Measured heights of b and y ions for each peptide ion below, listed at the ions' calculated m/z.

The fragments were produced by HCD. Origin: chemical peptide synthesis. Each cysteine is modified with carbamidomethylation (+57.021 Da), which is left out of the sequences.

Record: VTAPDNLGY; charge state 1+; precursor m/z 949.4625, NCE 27
182.081 5 y1
201.123 7 b2
239.103 7 y2
272.160 11 b3
352.187 11 y3
369.213 8 b4
466.230 75 y4
484.240 28 b5
581.257 234 y5
598.283 88 b6
678.309 999 y6
711.367 279 b7
749.346 309 y7
768.389 45 b8
850.394 14 y8

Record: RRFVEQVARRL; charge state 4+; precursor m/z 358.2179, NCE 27
132.102 251 y1
157.108 193 b2^2+
187.120 135 b4^3+
280.177 88 b4^2+
288.203 100 y2
307.708 61 y5^2+
344.698 524 b5^2+
371.738 506 y6^2+
381.556 110 b9^3+
408.727 999 b6^2+
436.259 820 y7^2+
458.262 472 b7^2+
485.793 355 y8^2+
559.327 325 y9^2+

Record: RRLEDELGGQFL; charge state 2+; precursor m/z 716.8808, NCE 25
132.102 153 y1
279.170 196 y2
555.336 112 b4
577.799 370 b10^2+
634.356 226 y6
651.333 734 b11^2+
670.363 999 b5
763.398 515 y7
799.406 191 b6

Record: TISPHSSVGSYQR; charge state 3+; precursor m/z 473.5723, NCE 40
175.119 749 y1
215.139 204 b2
303.178 164 y2
466.241 207 y3
510.746 296 y9^2+
553.273 155 y4
559.273 103 y10^2+
610.294 546 y5
709.363 186 y6
796.395 472 y7
883.427 999 y8
1020.486 189 y9

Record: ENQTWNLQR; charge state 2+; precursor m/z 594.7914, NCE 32
175.119 316 y1
244.093 111 b2
303.178 327 y2
358.696 18 y5^2+
372.151 85 b3
409.219 16 y6^2+
416.262 291 y3
473.199 24 b4
530.305 834 y4
716.384 999 y5
817.432 899 y6
945.490 379 y7
1059.533 35 y8

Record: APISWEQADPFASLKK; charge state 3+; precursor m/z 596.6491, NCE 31
147.113 133 y1
169.097 259 b2
273.684 8 y5^2+
275.208 82 y2
282.181 90 b3
347.218 10 y6^2+
369.213 85 b4
388.292 39 y3
395.745 999 y7^2+
453.258 105 y8^2+
475.324 144 y4
488.777 21 y9^2+
546.361 296 y5
552.806 25 y10^2+
555.293 87 b5
617.327 53 y11^2+
684.335 189 b6
693.429 181 y6
710.367 79 y12^2+
753.883 263 y13^2+
790.482 757 y7
810.425 156 y14^2+
812.394 146 b7
858.951 43 y15^2+
883.431 44 b8
905.509 140 y8
976.546 100 y9
998.458 159 b9
1104.605 47 y10
1233.647 31 y11

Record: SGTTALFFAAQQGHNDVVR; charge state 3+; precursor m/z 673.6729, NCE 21
145.061 31 b2
175.119 37 y1
246.108 101 b3
347.156 31 b4
373.256 16 y3
418.193 166 b5
526.765 34 y9^2+
531.277 129 b6
562.284 116 y10^2+
597.802 201 y11^2+
602.326 39 y5
671.337 558 y12^2+
678.346 66 b7
744.871 999 y13^2+
796.406 39 y7
801.413 852 y14^2+
825.414 85 b8
836.931 449 y15^2+
887.455 293 y16^2+
896.451 36 b9
924.465 33 y8
937.979 40 y17^2+

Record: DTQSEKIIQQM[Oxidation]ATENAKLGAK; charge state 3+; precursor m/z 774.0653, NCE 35
147.113 968 y1
217.082 758 b2
218.150 291 y2
275.171 921 y3
345.140 621 b3
388.255 999 y4
432.173 323 b4
516.350 419 y5
522.272 70 b9^2+
561.215 234 b5
587.388 297 y6
689.310 123 b6
701.430 347 y7

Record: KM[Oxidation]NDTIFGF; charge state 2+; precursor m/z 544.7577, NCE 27
166.086 620 y1
223.108 889 y2
276.138 23 b2
303.631 21 b5^2+
360.173 18 b6^2+
370.176 359 y3
390.181 10 b3
433.707 22 b7^2+
462.218 23 b8^2+
483.260 11 y4
505.208 61 b4
584.308 5 y5
606.255 152 b5
719.339 999 b6
866.408 613 b7
923.429 299 b8